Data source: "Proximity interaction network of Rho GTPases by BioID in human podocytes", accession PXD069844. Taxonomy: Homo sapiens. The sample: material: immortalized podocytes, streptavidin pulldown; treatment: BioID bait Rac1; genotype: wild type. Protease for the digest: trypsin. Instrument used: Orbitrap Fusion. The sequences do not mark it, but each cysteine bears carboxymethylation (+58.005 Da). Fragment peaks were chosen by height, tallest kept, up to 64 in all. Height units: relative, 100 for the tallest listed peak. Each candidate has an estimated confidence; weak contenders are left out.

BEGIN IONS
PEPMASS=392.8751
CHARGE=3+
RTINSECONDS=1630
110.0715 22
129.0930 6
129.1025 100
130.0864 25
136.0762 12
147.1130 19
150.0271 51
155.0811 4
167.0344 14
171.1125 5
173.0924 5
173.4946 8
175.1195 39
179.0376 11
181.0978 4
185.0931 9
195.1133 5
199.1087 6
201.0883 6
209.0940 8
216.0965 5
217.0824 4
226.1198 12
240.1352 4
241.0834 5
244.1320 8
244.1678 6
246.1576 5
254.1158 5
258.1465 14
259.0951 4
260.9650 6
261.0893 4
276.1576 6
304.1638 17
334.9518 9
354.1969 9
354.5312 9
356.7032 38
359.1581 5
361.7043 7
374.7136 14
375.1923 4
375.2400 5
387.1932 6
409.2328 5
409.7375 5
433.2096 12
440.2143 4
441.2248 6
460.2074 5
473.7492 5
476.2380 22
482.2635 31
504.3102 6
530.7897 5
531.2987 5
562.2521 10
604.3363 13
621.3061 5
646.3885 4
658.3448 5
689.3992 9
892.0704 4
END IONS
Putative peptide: DKDTLKAEEK
Posterior probability: 99%
Mods: none; Calculated mass: 1175.6034 Da; Mass error: +0.1 ppm; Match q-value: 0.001; Source protein: Intersectin-2 (ITSN2, Q9NZM3); Residues: 742-751; Organism: Homo sapiens
Annotated peaks:
129.1025: y1-H2O
130.0864: y1-NH3
147.1130: y1
226.1198: b2-H2O
244.1320: b2
258.1465: y2-H2O
276.1576: y2
359.1581: b3
387.1932: y3-H2O
409.7375: y7++
460.2074: b4
476.2380: y4
531.2987: y9++
604.3363: y5